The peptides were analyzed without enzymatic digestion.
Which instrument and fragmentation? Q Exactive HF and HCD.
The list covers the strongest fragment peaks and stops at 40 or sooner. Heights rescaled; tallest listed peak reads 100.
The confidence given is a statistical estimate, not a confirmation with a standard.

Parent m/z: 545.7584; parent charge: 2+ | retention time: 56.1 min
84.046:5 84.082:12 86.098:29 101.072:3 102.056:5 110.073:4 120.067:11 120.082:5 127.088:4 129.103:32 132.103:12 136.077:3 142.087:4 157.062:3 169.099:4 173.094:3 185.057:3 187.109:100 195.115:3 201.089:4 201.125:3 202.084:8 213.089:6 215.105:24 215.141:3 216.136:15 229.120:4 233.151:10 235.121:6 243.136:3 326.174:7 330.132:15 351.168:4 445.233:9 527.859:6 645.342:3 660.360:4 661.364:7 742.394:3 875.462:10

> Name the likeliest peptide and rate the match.
SNM(ox)PHFQTL
Match probability: 0.99
Other possibilities: none in contention

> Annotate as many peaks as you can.
ion	m/z
y1	132.10
y2	233.15
y5	645.34
y6	742.39
b2	202.08
y2-H2O	215.14
b2-NH3	185.06
imm(Q-NH3)	84.05
imm(L/I)	86.10
imm(Q)	101.07
imm(H)	110.07
imm(F)	120.08